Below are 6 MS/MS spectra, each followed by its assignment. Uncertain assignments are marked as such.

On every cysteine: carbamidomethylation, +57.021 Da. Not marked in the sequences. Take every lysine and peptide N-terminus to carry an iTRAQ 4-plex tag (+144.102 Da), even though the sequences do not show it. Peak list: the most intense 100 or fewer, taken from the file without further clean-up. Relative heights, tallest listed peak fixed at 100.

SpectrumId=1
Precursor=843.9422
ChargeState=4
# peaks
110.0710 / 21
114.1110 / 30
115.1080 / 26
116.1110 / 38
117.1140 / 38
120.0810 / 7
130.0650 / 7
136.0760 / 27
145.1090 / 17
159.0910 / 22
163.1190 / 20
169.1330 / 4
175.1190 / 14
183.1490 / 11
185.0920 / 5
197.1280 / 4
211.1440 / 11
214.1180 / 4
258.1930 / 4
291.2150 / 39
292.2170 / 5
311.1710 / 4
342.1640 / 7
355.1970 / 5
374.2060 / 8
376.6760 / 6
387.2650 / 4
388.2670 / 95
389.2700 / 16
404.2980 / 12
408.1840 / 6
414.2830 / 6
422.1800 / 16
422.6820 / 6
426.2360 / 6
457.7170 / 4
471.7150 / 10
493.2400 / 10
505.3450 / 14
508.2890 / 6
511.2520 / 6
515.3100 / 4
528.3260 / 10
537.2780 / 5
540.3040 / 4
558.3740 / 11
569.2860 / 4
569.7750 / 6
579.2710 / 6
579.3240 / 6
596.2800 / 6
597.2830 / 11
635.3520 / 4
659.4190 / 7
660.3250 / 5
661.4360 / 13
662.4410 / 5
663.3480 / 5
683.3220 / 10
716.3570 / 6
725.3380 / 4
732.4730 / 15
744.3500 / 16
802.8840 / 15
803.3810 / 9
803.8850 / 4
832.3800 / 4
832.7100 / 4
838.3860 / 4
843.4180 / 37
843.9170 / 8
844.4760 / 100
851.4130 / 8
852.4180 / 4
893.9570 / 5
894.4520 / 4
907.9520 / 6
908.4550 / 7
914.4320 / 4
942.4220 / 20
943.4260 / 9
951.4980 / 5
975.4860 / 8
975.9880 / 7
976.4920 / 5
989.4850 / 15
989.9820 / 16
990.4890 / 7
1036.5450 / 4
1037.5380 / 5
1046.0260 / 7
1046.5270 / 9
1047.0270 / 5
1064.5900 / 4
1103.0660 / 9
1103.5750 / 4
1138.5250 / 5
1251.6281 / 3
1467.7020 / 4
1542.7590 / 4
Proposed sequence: AQSHDCVPVLSEHPLYILYTSGTTGLPK at M+1 - confident
Theoretical neutral mass: 3370.7475 Da; Stretches of unproven order: A1-D5, P8-V9, S11-E12, L18-T23, G25-L26
Interpreted peaks: 110.07 = Imm-H | 114.11 = reporter ion | 115.11 = reporter ion | 116.11 = reporter ion | 117.11 = reporter ion | 136.08 = Imm-Y | 145.11 = whole tag | 169.13 = internal-VP-CO | 183.15 = internal-PL-CO | 197.13 = internal-VP | 211.14 = internal-PL | 291.22 = y1 | 292.22 = y1 13C | 342.16 = b5++ | 374.21 = internal-PLY | 388.27 = y2 | 389.27 = y2 13C | 422.18 = b6++ | 422.68 = b6++ 13C | 471.72 = b7++ | 558.37 = y4 | 569.78 = b9++ | 659.42 = y5 | 663.35 = internal-PVLSEH | 683.32 = b5 | 802.88 = b13++ | 803.38 = b13++ 13C | 803.89 = b13++ 13C2 | 851.41 = b14++ | 907.95 = b15++ | 908.46 = b15++ 13C | 914.43 = a7 | 942.42 = b7 | 943.43 = b7 13C | 989.49 = b16++ | 989.98 = b16++ 13C | 990.49 = b16++ 13C2 | 1046.03 = b17++ | 1046.53 = b17++ 13C | 1047.03 = b17++ 13C2 | 1251.63 = b10 | 1467.70 = b12

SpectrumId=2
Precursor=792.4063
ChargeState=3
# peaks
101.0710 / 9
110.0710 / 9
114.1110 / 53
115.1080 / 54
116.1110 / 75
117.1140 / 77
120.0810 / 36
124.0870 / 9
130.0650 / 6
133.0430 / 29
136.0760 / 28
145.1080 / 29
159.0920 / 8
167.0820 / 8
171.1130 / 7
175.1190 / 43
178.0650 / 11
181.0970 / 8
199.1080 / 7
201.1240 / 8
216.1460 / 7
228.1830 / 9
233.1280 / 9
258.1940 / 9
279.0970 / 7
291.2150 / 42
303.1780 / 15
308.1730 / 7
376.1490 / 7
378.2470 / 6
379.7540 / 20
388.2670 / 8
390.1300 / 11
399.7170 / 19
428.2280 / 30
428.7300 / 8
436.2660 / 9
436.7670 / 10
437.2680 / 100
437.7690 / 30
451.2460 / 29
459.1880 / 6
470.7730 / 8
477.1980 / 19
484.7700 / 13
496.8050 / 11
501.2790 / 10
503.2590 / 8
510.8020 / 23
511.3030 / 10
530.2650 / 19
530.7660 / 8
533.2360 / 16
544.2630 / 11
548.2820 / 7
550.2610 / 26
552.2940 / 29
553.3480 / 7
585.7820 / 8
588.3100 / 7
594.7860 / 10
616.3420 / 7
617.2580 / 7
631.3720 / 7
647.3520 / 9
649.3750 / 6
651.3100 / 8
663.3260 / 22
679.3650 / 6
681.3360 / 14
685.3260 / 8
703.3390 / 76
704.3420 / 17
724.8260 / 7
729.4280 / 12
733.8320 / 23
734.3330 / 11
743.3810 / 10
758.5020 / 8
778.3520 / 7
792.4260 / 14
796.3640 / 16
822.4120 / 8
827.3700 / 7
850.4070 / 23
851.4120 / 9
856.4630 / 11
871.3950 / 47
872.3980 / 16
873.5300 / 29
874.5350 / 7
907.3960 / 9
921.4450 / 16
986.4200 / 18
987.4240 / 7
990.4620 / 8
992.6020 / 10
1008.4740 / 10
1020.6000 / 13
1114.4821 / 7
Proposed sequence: LIKDDFLQQN(+0.98)GYTPYDR - fairly confident
Theoretical neutral mass: 2374.2049 Da; Stretches of unproven order: I2-D4, L7-Q8, G11-Y12, P14-D16
Interpreted peaks: 101.07 = Imm-Q | 114.11 = reporter ion | 115.11 = reporter ion | 116.11 = reporter ion | 117.11 = reporter ion | 120.08 = Imm-F | 136.08 = Imm-Y | 145.11 = whole tag | 175.12 = y1 | 258.19 = b1 | 376.15 = internal-PYD | 379.75 = b4++ | 437.27 = b5++ | 437.77 = b5++ 13C | 477.20 = internal-TPYD | 503.26 = internal-KDD | 510.80 = b6++ | 511.30 = b6++ 13C | 533.24 = y4-NH3 | 550.26 = y4 | 616.34 = internal-IKDD | 631.37 = b8++ | 651.31 = y5 | 758.50 = b4 | 796.36 = y6-H2O | 871.40 = y7 | 872.40 = y7 13C | 873.53 = b5 | 874.54 = b5 13C | 986.42 = y8 | 987.42 = y8 13C | 992.60 = a6 | 1020.60 = b6 | 1114.48 = y9

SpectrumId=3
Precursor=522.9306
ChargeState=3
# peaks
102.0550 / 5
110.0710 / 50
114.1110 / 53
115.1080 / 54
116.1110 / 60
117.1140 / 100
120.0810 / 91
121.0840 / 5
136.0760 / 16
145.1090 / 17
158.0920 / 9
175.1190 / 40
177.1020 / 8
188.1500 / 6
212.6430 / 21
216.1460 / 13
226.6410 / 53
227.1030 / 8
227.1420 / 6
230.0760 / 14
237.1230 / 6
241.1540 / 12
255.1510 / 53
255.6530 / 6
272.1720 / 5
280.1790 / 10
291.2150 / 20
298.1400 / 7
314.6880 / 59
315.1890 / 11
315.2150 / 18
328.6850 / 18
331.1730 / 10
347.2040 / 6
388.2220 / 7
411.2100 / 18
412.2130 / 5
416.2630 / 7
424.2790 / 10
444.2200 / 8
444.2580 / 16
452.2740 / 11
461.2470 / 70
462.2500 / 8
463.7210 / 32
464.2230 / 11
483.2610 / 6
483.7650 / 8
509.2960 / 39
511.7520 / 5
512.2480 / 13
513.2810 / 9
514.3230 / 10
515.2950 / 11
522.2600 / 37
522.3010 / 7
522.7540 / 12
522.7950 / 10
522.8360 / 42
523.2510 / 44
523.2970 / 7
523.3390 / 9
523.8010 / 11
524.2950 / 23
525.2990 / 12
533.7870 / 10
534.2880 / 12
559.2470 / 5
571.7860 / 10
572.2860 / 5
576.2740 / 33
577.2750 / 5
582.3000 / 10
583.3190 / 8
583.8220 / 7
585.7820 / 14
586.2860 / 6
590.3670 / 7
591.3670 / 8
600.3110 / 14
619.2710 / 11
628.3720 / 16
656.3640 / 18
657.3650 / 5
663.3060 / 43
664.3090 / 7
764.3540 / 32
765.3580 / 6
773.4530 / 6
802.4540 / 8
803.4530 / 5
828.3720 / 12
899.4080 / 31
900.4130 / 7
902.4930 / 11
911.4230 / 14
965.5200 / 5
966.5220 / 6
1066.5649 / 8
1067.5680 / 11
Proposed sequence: AVHGFFTSN(+0.98)NATR - confident
Theoretical neutral mass: 1565.7708 Da; Stretches of unproven order: A11-T12
Interpreted peaks: 110.07 = Imm-H | 114.11 = reporter ion | 115.11 = reporter ion | 116.11 = reporter ion | 117.11 = reporter ion | 120.08 = Imm-F | 121.08 = Imm-F 13C | 145.11 = whole tag | 158.09 = y1-NH3 | 175.12 = y1 | 188.15 = a1 | 216.15 = b1 | 226.64 = b3++ | 227.14 = b3++ 13C | 230.08 = internal-N(+0.98)N | 255.15 = b4++ | 255.65 = b4++ 13C | 315.22 = b2 | 328.69 = b5++ | 347.20 = y3 | 424.28 = a3 | 444.22 = y4-NH3 | 452.27 = b3 | 461.25 = y4 | 462.25 = y4 13C | 509.30 = b4 | 559.25 = y5-NH3 | 576.27 = y5 | 577.28 = y5 13C | 628.37 = a5 | 656.36 = b5 | 657.37 = b5 13C | 663.31 = y6 | 664.31 = y6 13C | 764.35 = y7 | 765.36 = y7 13C | 911.42 = y8

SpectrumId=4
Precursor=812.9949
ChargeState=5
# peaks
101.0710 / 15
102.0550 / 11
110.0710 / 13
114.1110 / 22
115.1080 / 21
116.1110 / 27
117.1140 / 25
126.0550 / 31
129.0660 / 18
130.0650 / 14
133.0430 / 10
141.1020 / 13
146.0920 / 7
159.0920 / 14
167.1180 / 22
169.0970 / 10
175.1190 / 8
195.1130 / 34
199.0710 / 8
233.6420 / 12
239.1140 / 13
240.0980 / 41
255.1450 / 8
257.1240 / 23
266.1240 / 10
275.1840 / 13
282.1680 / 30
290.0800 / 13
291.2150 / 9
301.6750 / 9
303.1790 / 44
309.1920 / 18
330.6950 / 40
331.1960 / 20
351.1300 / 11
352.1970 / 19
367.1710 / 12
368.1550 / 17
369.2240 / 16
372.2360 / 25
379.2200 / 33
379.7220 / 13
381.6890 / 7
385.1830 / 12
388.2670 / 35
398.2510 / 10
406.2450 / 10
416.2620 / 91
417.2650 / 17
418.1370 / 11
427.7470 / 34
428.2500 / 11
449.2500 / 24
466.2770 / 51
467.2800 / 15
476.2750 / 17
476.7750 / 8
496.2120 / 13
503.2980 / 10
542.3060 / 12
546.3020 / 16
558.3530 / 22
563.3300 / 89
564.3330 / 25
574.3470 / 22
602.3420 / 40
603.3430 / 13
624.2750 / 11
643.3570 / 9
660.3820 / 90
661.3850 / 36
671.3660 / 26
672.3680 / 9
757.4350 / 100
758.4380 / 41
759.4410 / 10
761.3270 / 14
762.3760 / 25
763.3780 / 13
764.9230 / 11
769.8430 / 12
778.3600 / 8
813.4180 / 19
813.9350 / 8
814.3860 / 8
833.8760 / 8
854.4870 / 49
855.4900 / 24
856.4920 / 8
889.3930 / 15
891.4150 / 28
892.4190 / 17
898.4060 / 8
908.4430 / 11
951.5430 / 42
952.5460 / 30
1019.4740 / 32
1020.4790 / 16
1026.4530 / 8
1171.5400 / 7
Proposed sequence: GTIWCEQPAPSSSHQHQHQQQQQQQPPPPPPPPR at M+1 - tentative or GTIWCEQPAPSSSHQ(+0.98)HQHQQQQQQQPPPPPPPPR - doubtful
Interpreted peaks (top candidate): 101.07 = Imm-Q | 102.06 = Imm-E | 110.07 = Imm-H | 114.11 = reporter ion | 115.11 = reporter ion | 116.11 = reporter ion | 117.11 = reporter ion | 133.04 = Imm-C(cam) | 141.10 = internal-PA-CO | 159.09 = Imm-W | 167.12 = internal-PP-CO | 169.10 = internal-PA | 175.12 = y1 | 195.11 = internal-PP | 233.64 = y4++ | 255.15 = y2-NH3 | 257.12 = internal-QQ | 266.12 = internal-HQ | 275.18 = a2 | 282.17 = y5++ | 290.08 = internal-CE | 303.18 = b2 | 330.70 = y6++ | 331.20 = y6++ 13C | 352.20 = y3-NH3 | 369.22 = y3 | 379.22 = y7++ | 379.72 = y7++ 13C | 385.18 = internal-QQQ | 388.27 = a3 | 398.25 = b3-H2O | 416.26 = b3 | 417.27 = b3 13C | 418.14 = internal-CEQ | 427.75 = y8++ | 428.25 = y8++ 13C | 449.25 = y4-NH3 | 466.28 = y4 | 467.28 = y4 13C | 476.28 = y9++ | 476.78 = y9++ 13C | 496.21 = internal-PSSSH | 546.30 = y5-NH3 | 563.33 = y5 | 564.33 = y5 13C | 574.35 = a4 | 602.34 = b4 | 603.34 = b4 13C | 624.28 = internal-PSSSHQ | 643.36 = y6-NH3 | 660.38 = y6 | 661.39 = y6 13C | 757.44 = y7 | 758.44 = y7 13C | 759.44 = y7 13C2 | 762.38 = b5 | 763.38 = b5 13C | 854.49 = y8 | 855.49 = y8 13C | 856.49 = y8 13C2 | 891.42 = b6 | 892.42 = b6 13C | 951.54 = y9 | 952.55 = y9 13C | 1019.47 = b7 | 1020.48 = b7 13C

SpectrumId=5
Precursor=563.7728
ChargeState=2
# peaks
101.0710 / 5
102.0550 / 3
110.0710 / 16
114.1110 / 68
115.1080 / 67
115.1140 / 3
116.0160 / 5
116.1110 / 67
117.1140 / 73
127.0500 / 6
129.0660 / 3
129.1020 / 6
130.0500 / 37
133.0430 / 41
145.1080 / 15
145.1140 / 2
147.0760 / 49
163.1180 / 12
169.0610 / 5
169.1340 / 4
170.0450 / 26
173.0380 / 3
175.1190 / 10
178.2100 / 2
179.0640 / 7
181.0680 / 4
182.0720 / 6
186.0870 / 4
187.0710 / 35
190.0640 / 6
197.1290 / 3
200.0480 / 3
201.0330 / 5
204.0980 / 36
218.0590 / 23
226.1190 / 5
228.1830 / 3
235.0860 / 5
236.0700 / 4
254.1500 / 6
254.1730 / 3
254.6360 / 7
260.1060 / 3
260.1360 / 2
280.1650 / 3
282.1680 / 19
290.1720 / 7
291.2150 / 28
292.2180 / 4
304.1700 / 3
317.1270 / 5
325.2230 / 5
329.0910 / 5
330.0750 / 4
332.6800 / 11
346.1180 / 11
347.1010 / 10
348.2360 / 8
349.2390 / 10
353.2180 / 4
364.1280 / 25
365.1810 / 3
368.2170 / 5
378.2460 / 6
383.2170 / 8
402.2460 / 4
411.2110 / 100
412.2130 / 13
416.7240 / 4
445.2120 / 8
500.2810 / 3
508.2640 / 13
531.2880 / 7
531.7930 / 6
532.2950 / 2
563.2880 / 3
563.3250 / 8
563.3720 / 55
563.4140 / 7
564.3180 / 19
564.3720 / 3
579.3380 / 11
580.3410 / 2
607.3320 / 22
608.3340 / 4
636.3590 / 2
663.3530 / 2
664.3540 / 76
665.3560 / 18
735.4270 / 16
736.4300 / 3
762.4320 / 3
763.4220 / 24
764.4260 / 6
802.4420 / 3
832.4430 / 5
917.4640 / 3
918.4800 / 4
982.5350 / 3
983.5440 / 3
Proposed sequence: HEPVGVCGQ - confident
Theoretical neutral mass: 1125.5359 Da; Stretches of unproven order: none
Interpreted peaks: 101.07 = Imm-Q | 102.06 = Imm-E | 110.07 = Imm-H | 114.11 = reporter ion | 115.11 = reporter ion | 115.11 = reporter ion | 116.11 = reporter ion | 117.11 = reporter ion | 129.07 = y1-H2O | 130.05 = y1-NH3 | 133.04 = Imm-C(cam) | 145.11 = whole tag | 147.08 = y1 | 169.13 = internal-PV-CO | 186.09 = y2-H2O | 187.07 = y2-NH3 | 190.06 = internal-CG-CO | 197.13 = internal-PV | 204.10 = y2 | 218.06 = internal-CG | 254.15 = internal-PVG | 254.17 = a1 | 260.11 = internal-VC | 282.17 = b1 | 304.17 = b4++ | 317.13 = internal-GVC | 332.68 = b5++ | 346.12 = y3-H2O | 347.10 = y3-NH3 | 353.22 = internal-PVGV | 364.13 = y3 | 383.22 = a2 | 411.21 = b2 | 412.21 = b2 13C | 508.26 = b3 | 579.34 = a4 | 580.34 = a4 13C | 607.33 = b4 | 608.33 = b4 13C | 636.36 = a5 | 664.35 = b5 | 665.36 = b5 13C | 735.43 = a6 | 736.43 = a6 13C | 763.42 = b6 | 764.43 = b6 13C

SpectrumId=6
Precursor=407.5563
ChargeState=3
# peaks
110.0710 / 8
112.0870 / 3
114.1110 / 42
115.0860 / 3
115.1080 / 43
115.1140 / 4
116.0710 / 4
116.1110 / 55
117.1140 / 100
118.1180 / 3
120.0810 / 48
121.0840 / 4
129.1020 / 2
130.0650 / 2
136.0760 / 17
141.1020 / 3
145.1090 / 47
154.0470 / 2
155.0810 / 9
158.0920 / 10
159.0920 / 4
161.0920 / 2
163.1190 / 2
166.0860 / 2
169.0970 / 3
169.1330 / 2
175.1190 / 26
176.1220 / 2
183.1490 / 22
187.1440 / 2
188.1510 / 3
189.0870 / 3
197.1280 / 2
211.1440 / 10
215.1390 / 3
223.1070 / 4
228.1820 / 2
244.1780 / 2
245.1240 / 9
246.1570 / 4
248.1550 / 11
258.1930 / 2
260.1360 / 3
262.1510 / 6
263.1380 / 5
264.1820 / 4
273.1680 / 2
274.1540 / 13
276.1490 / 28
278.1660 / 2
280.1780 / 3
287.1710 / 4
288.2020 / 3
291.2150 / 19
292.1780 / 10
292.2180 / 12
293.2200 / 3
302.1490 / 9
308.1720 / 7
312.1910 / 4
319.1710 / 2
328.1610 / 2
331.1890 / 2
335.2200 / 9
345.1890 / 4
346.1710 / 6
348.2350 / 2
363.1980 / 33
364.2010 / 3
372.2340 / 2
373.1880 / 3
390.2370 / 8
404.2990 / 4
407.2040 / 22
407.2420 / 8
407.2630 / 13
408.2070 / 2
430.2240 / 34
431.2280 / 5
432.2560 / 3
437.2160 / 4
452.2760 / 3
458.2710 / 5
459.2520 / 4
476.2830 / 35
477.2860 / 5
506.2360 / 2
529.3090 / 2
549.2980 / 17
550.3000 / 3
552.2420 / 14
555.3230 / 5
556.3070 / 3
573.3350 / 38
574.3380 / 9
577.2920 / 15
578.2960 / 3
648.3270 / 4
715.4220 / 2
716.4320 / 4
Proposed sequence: MPGFAPLTSR - confident
Theoretical neutral mass: 1219.6505 Da; Stretches of unproven order: P2-G3
Interpreted peaks: 112.09 = Imm-R-NH3 | 114.11 = reporter ion | 115.11 = reporter ion | 115.11 = reporter ion | 116.11 = reporter ion | 117.11 = reporter ion | 118.12 = reporter ion 13C | 120.08 = Imm-F | 121.08 = Imm-F 13C | 141.10 = internal-AP-CO | 145.11 = whole tag | 155.08 = internal-PG | 158.09 = y1-NH3 | 161.09 = internal-TS-CO | 169.10 = internal-AP | 175.12 = y1 | 176.12 = y1 13C | 183.15 = internal-PL-CO | 187.14 = internal-LT-CO | 189.09 = internal-TS | 197.13 = internal-LT-H2O | 211.14 = internal-PL | 215.14 = internal-LT | 245.12 = y2-NH3 | 248.16 = a1 | 262.15 = y2 | 276.15 = b1 | 278.17 = y5-H2O++ | 287.17 = y5++ | 302.15 = internal-PGF | 312.19 = internal-PLT | 345.19 = y3-H2O | 346.17 = y3-NH3 | 363.20 = y3 | 364.20 = y3 13C | 373.19 = internal-PGFA | 430.22 = b3 | 431.23 = b3 13C | 458.27 = y4-H2O | 459.25 = y4-NH3 | 476.28 = y4 | 477.29 = y4 13C | 549.30 = a4 | 550.30 = a4 13C | 555.32 = y5-H2O | 556.31 = y5-NH3 | 573.34 = y5 | 574.34 = y5 13C | 577.29 = b4 | 578.30 = b4 13C | 648.33 = b5

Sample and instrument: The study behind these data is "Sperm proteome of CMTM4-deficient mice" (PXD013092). The biological material was derived from Mus musculus. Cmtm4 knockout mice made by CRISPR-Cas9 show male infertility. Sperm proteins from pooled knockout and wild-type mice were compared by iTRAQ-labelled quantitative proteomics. For digestion, trypsin was used. MS used: Q Exactive.